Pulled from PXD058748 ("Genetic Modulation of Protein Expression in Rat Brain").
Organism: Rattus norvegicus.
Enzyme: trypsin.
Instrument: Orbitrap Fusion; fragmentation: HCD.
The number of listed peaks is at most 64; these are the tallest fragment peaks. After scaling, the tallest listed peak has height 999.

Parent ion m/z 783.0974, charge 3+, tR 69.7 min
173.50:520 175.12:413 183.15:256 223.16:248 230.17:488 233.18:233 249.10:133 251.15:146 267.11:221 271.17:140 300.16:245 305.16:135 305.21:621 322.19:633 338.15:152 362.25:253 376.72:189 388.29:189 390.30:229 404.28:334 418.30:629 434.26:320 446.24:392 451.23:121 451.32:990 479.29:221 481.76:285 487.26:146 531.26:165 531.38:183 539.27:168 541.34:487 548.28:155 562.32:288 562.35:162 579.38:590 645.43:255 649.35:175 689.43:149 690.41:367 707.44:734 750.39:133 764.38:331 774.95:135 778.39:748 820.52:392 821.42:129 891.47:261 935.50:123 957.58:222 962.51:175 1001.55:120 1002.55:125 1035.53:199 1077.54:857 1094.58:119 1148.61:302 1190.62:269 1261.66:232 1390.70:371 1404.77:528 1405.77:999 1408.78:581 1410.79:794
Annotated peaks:
y(1)+ 451.32
b(7)+ 1077.54
b(4)+ 778.39
y(3)+ 707.44
whole tag 305.21
y(2)+ 579.38
y(4)+ 820.52
b(10)+ 1390.70
y(3)-NH3+ 690.41
b(11)++ 764.38
b(1)+ 434.26
b(2)+ 562.32
b(8)+ 1190.62
b(5)+ 891.47
int LAD 300.16
b(9)+ 1261.66
y(5)+ 957.58
y(5)++ 479.29
b(6)+ 962.51
b(3)+ 649.35
y(2)-NH3+ 562.35
int AEH 338.15
y(3)-H2O+ 689.43
a(4)+ 750.39
int LAEH 451.23
Best match: (+304.21)-EQSELADLAEHIQQK(+304.21)
Confidence in the match: 99%
Molecular formula: C89[13C]14H169N23[15N]4O34
Precursor error: +1.2 ppm
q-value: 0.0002
Protein match: Conserved oligomeric Golgi complex subunit 3 (Cog3, A0ABK0LEZ8)
Position in protein: 248-262
Taxon: Rattus norvegicus
Observed mass: 2346.270 Da